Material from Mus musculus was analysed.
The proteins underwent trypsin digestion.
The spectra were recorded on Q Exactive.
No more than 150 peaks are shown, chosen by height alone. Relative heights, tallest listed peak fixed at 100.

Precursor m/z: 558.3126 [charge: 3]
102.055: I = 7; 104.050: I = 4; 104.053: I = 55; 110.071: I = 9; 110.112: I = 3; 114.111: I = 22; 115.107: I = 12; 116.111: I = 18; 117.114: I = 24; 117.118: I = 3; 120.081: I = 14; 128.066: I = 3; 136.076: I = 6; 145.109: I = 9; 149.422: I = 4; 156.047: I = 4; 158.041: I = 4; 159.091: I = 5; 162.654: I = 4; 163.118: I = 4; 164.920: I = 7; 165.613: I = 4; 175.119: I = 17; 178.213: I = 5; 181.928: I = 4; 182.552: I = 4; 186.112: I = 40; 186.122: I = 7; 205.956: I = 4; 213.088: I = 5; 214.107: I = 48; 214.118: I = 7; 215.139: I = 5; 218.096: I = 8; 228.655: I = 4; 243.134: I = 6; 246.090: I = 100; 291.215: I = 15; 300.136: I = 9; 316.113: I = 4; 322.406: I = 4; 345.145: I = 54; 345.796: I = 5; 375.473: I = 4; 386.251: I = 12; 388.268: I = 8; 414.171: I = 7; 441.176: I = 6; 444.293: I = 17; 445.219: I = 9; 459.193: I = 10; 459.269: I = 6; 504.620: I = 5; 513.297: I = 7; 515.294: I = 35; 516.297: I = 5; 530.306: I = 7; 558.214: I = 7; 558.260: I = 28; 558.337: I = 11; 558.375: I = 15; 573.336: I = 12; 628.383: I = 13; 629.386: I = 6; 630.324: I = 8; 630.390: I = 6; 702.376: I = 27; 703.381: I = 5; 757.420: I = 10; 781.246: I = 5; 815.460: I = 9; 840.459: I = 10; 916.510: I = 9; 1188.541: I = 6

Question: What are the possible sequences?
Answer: {"[iTRAQ4plex]-LGAEIETLEEGLVR": "99%"}

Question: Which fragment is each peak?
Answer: b4 515.294 | y6 702.376 | reporter 117.114 | reporter 114.111 | reporter 116.111 | y1 175.119 | y4 444.293 | b5 628.383 | y5 573.336 | b3 386.251 | reporter 115.107 | b6 757.420 | b7-H2O 840.459 | y8 916.510 | cleaved tag 145.109 | y7 815.460 | Imm-E 102.055 | b5+i 629.386 | y6+i 703.381 | b4+i 516.297 | int EEG 316.113 | reporter 117.118

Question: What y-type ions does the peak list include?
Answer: y1, y4, y5, y6, y7 and y8.